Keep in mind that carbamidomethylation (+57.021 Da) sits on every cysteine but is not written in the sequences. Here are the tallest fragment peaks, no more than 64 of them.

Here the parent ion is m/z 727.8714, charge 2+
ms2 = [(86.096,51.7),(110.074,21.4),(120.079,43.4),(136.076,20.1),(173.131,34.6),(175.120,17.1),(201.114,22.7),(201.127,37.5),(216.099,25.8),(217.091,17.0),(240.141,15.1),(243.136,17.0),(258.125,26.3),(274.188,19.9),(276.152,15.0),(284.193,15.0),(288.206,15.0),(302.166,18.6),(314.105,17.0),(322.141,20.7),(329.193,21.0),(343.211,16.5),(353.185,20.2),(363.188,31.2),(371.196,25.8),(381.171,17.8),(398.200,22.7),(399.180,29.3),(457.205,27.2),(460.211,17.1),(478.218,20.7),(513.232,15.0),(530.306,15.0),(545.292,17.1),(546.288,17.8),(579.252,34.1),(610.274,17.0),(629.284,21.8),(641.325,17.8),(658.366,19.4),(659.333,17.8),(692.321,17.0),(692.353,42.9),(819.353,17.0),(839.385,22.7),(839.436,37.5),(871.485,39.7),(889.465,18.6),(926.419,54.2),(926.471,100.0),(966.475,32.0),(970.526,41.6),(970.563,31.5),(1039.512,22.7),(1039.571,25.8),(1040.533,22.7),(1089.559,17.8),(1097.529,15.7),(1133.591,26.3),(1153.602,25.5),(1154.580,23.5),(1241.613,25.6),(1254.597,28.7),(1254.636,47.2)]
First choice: SLTNLSFLTDSEK
Certainty: 99%
Alternatives: none
Chemical formula: C63H103N15O24
Share of listed intensity explained: 28%
Backbone bonds with an ion: 8 of 12
Protein: Neuron navigator 1 (NAV1, Q8NEY1)
Taxon: Homo sapiens
Measured neutral mass: 1453.728 Da
Order not fixed by the main ion series: S1-L2, L5-F7, E12-K13
Peak assignments: 86.096 = Imm-L/I, 1254.636 = y11+, 120.079 = Imm-F, 692.353 = y6+, 201.127 = b2+, 173.131 = a2+, 579.252 = y5+, 363.188 = y3+, 399.180 = b4-NH3+, 398.200 = b4-H2O+, 1039.512 = y9+, 478.218 = y4+, 302.166 = b3+, 460.211 = y4-H2O+, 276.152 = y2+

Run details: Sample source (organism): Homo sapiens. Digested with trypsin. Spectra from TripleTOF 5600.